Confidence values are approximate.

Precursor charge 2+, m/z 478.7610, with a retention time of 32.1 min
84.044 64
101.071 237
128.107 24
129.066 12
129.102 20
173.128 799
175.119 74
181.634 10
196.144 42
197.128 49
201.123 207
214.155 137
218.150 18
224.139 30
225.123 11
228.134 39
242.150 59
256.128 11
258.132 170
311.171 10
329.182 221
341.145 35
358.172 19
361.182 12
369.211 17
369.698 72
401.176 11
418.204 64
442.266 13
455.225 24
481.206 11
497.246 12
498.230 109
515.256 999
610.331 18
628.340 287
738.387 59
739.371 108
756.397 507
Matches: {"TVQLPGGER": 0.99}
Elemental formula: C40H69N13O14
Error: -1.3 ppm
Share of listed intensity explained: 94%
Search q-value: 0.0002
Neutral mass: 955.507 Da
Termini: one end was not made by the enzyme
Annotation: E-H2O immonium at 84.04, Q immonium at 101.07, a2 at 173.13, y1 at 175.12, b2 at 201.12, int(QL-CO) at 214.16, int(VQ) at 228.13, int(QL) at 242.15, y5(2+) at 258.13, b3-H2O at 311.17, b3 at 329.18, int(PGGE) at 341.15, y3 at 361.18, y7-H2O(2+) at 369.70, y4-NH3 at 401.18, y4 at 418.20, b4 at 442.27, y5-H2O at 497.25, y5-NH3 at 498.23, y5 at 515.26, y6-H2O at 610.33, y6 at 628.34, y7-H2O at 738.39, y7-NH3 at 739.37, y7 at 756.40

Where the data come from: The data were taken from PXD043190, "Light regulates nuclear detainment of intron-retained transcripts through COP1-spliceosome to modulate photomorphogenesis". Material from Arabidopsis thaliana was analysed. Sample conditions: genotype: DCS2 overexpression (YFP tag); treatment: immunoprecipitation bait DCS2 (YFP tag). Enzyme used for proteolysis: trypsin. The spectra come from Orbitrap Fusion, and fragmentation was by HCD.